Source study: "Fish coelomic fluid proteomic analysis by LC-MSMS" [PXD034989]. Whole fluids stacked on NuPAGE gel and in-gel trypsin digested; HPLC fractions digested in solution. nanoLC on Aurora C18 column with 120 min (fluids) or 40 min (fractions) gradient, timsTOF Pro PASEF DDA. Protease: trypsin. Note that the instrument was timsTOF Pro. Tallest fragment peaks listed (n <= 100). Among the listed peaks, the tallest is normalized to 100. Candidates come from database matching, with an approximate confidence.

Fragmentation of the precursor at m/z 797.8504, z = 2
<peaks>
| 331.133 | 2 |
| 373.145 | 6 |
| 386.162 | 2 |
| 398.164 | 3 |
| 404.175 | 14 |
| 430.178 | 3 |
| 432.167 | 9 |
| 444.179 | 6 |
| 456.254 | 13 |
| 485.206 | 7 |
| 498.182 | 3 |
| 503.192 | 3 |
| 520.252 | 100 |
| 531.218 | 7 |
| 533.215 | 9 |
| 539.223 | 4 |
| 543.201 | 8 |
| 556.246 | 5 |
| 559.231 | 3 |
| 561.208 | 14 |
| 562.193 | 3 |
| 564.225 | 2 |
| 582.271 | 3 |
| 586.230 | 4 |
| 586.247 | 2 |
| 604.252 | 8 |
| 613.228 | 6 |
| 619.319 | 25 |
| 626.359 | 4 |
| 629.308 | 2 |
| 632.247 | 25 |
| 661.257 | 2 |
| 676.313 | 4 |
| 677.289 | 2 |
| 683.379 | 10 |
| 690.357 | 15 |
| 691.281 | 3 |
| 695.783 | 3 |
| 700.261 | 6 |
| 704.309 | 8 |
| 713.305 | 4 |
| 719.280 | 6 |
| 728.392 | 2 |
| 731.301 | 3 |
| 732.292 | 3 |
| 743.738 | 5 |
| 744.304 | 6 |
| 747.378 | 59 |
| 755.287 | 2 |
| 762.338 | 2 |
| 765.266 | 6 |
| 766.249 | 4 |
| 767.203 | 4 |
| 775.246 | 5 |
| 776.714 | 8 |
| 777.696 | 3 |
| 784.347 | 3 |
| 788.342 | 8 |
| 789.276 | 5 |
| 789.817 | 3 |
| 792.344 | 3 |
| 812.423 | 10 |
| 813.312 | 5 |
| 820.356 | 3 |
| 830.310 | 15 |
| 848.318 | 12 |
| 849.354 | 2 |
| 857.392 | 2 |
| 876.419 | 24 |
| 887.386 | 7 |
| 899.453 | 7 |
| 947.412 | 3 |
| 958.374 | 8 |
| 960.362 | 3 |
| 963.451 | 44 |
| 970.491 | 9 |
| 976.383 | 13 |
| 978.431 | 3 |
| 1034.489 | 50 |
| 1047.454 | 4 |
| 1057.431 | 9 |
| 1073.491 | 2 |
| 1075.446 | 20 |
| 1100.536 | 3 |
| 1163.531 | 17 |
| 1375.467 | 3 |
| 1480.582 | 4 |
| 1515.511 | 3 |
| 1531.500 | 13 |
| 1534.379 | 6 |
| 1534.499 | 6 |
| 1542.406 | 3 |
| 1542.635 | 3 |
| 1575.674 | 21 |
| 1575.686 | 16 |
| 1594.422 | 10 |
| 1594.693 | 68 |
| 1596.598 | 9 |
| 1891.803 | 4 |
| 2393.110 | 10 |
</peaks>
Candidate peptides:
  GMGWEASEGAVPM(+15.99)TR (very strong, 99%)
PTMs: oxidation on M13
Explained intensity: 66%
Cleavages seen: 8 of 14
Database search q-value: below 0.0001
Precursor neutral mass: 1593.686 Da
Annotated peaks:
  520.252 y4
  1594.693 prec
  747.378 y7
  1034.489 y10
  963.451 y9
  619.319 y5
  632.247 b6
  876.419 y8
  1075.446 b11
  1163.531 y11
  690.357 y6
  830.310 b8-H2O
  561.208 b5
  404.175 a4
  456.254 y4-CH4SO
  976.383 b10
  848.318 b8
  683.379 y7-CH4SO
  812.423 y8-CH4SO
  432.167 b4
  1057.431 b11-H2O
  970.491 y10-CH4SO
  533.215 a5
  958.374 b10-H2O
  604.252 a6
  543.201 b5-H2O
  899.453 y9-CH4SO
  719.280 b7
  1047.454 a11
  626.359 y6-CH4SO
  582.271 y11(2+)
  691.281 a7